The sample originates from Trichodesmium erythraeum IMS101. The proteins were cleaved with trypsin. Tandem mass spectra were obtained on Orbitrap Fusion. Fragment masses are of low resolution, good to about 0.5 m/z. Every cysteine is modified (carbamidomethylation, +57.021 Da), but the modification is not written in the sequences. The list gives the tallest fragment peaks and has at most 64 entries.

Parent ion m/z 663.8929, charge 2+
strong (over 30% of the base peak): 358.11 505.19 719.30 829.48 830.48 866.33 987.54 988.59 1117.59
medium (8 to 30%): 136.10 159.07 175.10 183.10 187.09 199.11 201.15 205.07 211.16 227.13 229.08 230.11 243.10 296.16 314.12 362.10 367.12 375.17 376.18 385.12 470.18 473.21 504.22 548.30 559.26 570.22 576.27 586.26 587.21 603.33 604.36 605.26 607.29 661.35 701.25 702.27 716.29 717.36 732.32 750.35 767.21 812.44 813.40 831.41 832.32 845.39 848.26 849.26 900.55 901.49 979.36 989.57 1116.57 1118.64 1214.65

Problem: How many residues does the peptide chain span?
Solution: The peptide has 12 residues.

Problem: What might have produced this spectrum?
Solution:
#1 LPESAPAIFILR | 99%

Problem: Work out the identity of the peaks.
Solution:
y1 +R: 175.10
y4 +FIL: 548.30
y5 +I: 661.35
y6 +A: 732.32
y7 +P: 829.48
y8 +A: 900.55
y9 +S: 987.54
y10 +E: 1116.57
y11++ +P: 607.29
b2 +LP: 211.16
y7-NH3: 812.44
a2: 183.10
a5: 470.18
y8 iso1: 901.49

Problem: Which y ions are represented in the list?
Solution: y1, y4, y5, y6, y7, y8, y9, y10 and y11.

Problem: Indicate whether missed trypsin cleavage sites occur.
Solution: Zero.

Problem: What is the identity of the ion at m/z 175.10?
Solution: The peak at m/z 175.10 belongs to y1, i.e. the last residue (R), charge 1+.